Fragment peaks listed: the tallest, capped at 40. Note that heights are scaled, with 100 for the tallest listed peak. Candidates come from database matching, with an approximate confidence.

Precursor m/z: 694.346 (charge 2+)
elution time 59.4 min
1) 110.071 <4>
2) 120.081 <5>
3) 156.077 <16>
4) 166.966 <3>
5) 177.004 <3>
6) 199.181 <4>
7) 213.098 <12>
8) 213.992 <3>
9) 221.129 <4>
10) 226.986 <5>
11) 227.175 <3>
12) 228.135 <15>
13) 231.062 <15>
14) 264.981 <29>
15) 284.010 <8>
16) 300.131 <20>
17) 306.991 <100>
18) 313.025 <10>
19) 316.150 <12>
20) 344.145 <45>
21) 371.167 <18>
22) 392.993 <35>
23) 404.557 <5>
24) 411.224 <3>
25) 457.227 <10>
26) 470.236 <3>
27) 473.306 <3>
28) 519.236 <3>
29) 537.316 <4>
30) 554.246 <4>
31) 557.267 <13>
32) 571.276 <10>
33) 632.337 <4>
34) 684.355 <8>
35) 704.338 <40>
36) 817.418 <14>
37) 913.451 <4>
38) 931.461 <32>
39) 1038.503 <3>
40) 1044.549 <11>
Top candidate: DDIINIFSVASGH (confidence 99%)
PTMs: none
Molecular formula: C61H94N16O21
Calculated mass: 1386.6779 Da
Intensity explained: 59%
Backbone bonds with an ion: 11 of 12
Measured neutral mass: 1386.677 Da
Order not fixed by the main ion series: none
Interpreted peaks:
mz,ion
110.071,immonium H
120.081,immonium F
156.077,y1
199.181,II-CO internal
213.098,y2
227.175,II internal
228.135,IN internal
231.062,b2
300.131,y3
316.150,a3
344.145,b3
371.167,y4
457.227,b4
470.236,y5
554.246,b5-NH3
557.267,y6
571.276,b5
684.355,b6
704.338,y7
817.418,y8
913.451,y9-H2O
931.461,y9
1044.549,y10

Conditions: The sample under study is from Homo sapiens. Fragmentation = HCD.